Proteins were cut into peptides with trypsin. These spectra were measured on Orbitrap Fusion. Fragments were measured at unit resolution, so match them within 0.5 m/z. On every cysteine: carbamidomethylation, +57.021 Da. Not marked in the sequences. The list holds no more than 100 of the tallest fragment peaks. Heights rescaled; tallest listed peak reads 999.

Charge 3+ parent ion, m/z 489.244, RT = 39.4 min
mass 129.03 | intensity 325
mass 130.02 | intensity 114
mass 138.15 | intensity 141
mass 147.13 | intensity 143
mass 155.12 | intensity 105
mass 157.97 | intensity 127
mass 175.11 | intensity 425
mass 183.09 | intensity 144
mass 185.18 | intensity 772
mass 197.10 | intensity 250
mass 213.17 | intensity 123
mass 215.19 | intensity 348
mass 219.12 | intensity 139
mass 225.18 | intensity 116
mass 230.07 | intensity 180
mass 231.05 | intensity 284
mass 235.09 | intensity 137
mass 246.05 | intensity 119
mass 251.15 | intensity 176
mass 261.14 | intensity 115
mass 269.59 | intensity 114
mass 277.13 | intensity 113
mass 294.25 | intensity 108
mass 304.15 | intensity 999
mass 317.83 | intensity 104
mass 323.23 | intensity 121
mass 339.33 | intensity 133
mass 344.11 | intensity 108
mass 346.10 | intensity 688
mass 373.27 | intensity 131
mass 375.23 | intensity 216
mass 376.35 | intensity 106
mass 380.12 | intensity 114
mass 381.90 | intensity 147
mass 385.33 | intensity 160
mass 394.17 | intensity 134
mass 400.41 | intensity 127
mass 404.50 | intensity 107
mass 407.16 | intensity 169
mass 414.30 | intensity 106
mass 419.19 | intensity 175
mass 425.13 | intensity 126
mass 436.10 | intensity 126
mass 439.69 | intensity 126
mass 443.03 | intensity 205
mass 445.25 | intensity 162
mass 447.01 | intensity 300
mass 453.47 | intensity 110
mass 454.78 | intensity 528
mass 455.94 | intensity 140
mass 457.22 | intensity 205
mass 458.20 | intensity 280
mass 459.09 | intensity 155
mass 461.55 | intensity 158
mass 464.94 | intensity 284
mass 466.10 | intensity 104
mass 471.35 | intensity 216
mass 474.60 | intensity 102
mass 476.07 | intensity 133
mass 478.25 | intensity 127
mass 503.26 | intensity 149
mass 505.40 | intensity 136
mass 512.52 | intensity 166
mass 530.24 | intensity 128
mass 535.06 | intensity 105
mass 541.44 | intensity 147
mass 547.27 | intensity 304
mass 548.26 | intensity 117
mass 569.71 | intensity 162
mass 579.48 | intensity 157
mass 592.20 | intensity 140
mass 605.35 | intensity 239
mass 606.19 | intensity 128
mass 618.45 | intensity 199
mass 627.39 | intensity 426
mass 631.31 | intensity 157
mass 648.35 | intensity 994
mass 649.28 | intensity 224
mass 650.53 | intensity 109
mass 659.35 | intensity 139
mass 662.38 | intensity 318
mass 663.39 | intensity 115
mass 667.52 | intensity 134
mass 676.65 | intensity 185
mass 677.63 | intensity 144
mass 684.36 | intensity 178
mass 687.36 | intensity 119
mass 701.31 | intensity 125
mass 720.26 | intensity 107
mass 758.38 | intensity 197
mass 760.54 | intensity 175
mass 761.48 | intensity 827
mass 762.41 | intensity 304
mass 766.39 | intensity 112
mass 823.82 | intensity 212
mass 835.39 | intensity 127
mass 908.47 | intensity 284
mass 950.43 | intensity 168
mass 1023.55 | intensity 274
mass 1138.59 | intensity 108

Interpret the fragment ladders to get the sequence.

Given a precursor m/z of 489.244 and a charge of 3+, the neutral mass equals 1464.710 Da.

y-ion ladder, read starting at the C-terminus, from H2O plus a proton (19.018):
y1 175.11: +156.09 = R
y2 304.15: +129.04 = E
y3 419.19: +115.04 = D
y4 547.27: +128.08 = K/Q
y5 648.35: +101.08 = T
y6 761.48: +113.13 = L/I
y7 908.47: +146.99 = F
y8 1023.55: +115.08 = D
y9 1138.59: +115.04 = D
Subtracting the last y ion from MH+: 327.13 = a gap (residues unknown)

What the steps support is [327.13]DDFLT(K/Q)DER; they leave the rest open. L stands for leucine or isoleucine, which have the same mass.

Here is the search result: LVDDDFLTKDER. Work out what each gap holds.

The gap of 327.13 is LVD, calculated 327.179.
Its calculated mass is 1464.710 Da, and the precursor gives 1464.710.

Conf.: very high, 99%
Identified fragments: 304.15 -> y2 | 648.35 -> y5 | 761.48 -> y6 | 185.18 -> a2 | 454.78 -> y7^2 | 627.39 -> y10^2 | 175.11 -> y1 | 547.27 -> y4 | 762.41 -> y6 isotope | 908.47 -> y7 | 1023.55 -> y8 | 649.28 -> y5 isotope | 419.19 -> y3 | 512.52 -> y8^2 | 569.71 -> y9^2 | 631.31 -> y5-NH3 | 530.24 -> y4-NH3 or a5 | 213.17 -> b2 | 548.26 -> y4 isotope | 1138.59 -> y9